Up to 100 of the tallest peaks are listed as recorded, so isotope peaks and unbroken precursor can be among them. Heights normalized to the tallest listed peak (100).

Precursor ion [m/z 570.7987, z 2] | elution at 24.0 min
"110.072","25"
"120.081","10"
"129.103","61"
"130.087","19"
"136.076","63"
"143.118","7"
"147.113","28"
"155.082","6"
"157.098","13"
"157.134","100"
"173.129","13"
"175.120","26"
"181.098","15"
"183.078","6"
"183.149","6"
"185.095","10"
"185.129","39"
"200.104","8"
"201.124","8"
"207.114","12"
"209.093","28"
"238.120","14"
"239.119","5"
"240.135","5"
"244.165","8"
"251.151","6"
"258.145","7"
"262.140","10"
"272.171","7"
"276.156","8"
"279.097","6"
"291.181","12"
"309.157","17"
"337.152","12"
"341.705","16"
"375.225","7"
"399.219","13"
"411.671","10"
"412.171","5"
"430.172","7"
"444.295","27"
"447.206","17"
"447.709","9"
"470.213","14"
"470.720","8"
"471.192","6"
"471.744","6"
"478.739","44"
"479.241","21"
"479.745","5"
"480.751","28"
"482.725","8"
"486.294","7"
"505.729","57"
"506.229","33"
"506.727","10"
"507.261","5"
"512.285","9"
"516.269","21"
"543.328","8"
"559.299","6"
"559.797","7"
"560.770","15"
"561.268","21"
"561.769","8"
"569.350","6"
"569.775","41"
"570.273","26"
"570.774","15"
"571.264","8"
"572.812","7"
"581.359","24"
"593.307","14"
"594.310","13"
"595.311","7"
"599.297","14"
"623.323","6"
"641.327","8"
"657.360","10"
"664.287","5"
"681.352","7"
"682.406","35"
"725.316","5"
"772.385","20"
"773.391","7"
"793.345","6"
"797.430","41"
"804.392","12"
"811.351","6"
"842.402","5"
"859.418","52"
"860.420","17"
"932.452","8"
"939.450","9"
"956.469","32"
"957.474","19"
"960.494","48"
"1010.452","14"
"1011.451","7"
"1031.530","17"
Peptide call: ALPSDNGPLEK [firm]
Formula: C49H81N13O18
Explained intensity: 31%
Measured neutral mass: 1139.583 Da
Residues whose order the peaks leave open: A1-L2, N6-G7, P8-L9
Annotation: y1-H2O+ at 129.103 | y1-NH3+ at 130.087 | y1+ at 147.113 | a2+ at 157.134 | b2+ at 185.129 | y2-H2O+ at 258.145 | y2+ at 276.156 | y9++ at 478.739 | y9++ 13C at 479.241 | y9++ 13C2 at 479.745 | y4+ at 486.294 | y6+ at 657.360 | y7+ at 772.385 | y7+ 13C at 773.391 | y8+ at 859.418 | y8+ 13C at 860.420 | y9-NH3+ at 939.450 | y9+ at 956.469 | y9+ 13C at 957.474

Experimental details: Protein digestion was performed with trypsin. Acquired with HCD fragmentation.